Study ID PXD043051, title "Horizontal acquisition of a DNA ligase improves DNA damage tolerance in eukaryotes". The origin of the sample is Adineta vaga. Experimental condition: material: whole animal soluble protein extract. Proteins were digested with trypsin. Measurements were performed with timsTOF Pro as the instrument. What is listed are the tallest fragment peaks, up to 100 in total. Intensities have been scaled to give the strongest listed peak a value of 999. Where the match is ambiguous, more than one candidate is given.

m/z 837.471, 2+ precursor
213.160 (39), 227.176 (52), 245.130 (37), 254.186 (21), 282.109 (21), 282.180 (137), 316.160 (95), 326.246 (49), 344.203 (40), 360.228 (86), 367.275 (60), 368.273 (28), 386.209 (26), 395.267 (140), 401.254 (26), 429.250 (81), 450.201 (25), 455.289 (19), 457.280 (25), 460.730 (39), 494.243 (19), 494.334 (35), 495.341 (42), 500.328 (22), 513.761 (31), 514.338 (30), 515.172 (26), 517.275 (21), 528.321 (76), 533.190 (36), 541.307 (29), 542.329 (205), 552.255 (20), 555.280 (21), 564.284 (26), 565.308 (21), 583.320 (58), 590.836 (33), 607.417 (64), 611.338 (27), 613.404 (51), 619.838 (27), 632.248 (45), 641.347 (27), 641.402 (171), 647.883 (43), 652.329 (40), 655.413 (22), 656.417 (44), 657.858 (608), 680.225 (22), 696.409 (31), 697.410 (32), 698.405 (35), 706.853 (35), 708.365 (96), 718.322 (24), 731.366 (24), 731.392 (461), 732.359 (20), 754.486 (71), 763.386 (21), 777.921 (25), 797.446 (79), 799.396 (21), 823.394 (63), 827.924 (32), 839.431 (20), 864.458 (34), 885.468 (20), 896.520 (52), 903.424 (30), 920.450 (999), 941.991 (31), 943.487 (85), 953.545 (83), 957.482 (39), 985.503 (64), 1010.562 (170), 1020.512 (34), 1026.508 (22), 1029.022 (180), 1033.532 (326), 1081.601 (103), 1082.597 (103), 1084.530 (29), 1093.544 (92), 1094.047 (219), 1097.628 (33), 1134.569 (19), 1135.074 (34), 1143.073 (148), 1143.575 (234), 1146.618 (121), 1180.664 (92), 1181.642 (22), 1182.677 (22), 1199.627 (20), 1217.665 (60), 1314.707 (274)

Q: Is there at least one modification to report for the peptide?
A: Affirmative: oxidation on M14.

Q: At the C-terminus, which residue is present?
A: It is arginine (R).

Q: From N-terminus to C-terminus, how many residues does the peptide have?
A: A total of 15 residues.

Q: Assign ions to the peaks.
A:
y4 494.243
y6 +TL 708.365
y7 +D 823.394
y8 +P 920.450
y8++ 460.730
y9 +L 1033.532
y9++ 517.275
y10 +I 1146.618
y11 +A 1217.665
y12 +P 1314.707
y12++ 657.858
y13++ +F 731.392
b2 +VI 213.160
b3 +F 360.228
b4 +P 457.280
b5 +A 528.321
b6 +I 641.402
b7 +L 754.486
y8-NH3 903.424
y10-NH3++ 565.308
a6 613.404
internal FP 245.130
internal PAI 282.180
internal PAIL 395.267
internal IFPA 429.250

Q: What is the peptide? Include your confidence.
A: VIFPAILPDTLATM[+15.9949]R [99%]
Probable co-eluting peptide: IIVESSNDVC[+57.0215]TIVAGGVTLHEAVK, charge 3, m/z 837.78; its peaks: b2 227.176, b3 326.246, b4 455.289, y5 583.320, y6 696.409, y8 896.520, y9 953.545, b9 957.482, y10 1010.562, y11 1081.601, y12 1180.664